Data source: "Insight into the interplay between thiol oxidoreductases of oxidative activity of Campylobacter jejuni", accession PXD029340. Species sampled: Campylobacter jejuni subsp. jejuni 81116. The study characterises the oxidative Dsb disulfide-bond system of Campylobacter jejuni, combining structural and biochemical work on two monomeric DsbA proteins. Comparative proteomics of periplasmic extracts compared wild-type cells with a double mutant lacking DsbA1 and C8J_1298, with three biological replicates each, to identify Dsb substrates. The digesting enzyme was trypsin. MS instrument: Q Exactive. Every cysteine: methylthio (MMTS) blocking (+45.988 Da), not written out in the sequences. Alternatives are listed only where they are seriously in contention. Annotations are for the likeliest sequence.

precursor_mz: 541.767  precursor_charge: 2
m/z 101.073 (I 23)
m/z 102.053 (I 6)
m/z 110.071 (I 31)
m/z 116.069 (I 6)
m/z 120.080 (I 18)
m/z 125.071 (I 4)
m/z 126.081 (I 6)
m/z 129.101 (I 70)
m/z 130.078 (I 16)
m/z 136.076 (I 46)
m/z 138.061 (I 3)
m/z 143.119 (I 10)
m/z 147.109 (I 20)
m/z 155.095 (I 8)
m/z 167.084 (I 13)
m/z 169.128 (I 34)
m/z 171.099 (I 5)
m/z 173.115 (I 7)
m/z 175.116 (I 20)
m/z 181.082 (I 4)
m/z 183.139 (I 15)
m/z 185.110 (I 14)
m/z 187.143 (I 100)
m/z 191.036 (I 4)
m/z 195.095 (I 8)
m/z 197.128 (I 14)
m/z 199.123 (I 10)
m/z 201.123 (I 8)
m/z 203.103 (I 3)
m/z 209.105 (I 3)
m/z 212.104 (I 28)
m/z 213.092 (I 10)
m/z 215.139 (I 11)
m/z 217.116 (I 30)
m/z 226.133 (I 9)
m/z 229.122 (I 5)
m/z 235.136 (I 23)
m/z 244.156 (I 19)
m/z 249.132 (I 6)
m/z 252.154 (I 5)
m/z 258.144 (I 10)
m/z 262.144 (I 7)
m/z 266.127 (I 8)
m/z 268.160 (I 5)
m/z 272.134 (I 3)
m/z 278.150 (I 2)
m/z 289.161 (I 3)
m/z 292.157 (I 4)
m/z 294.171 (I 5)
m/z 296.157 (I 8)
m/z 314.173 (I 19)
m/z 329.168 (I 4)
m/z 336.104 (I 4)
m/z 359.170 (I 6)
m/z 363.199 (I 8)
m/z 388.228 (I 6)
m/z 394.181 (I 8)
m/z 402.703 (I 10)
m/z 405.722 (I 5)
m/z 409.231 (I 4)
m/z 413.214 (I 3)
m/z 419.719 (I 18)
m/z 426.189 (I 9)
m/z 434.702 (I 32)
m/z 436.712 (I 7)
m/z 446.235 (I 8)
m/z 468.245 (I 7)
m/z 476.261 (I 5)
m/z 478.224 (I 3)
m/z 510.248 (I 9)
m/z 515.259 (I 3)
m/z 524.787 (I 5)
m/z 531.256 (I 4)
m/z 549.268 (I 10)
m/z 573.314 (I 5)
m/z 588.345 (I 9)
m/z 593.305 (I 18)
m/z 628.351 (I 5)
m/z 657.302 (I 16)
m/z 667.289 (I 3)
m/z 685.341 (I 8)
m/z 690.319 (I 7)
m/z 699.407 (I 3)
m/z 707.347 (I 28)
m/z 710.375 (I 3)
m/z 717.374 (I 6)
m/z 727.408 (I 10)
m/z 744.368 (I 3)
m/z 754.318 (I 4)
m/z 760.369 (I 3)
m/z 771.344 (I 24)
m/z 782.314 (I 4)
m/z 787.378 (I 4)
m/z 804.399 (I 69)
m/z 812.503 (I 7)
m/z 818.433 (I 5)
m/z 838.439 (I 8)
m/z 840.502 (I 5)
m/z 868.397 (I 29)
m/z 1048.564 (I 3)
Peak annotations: 187.143 (a2), 804.399 (y7-64), 434.702 (y7(2+)), 868.397 (y7), 707.347 (y6-64), 771.344 (y6), 175.116 (y1), 593.305 (y5-64), 120.080 (imm F), 657.302 (y5), 197.128 (b2-18), 215.139 (b2), 402.703 (y7-64(2+)), 426.189 (y7-17(2+)), 363.199 (y3), 446.235 (y4-64), 359.170 (PNF internal), 754.318 (y6-17)
ID: TLPNFM(+15.99)TSR (confidence 0.99)
Molecular formula: C46H75N13O15S
Cleavages seen: 5 of 8
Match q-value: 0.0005
Observed mass: 1081.519 Da
Order taken from the database: T1-L2, F5-M6, T7-S8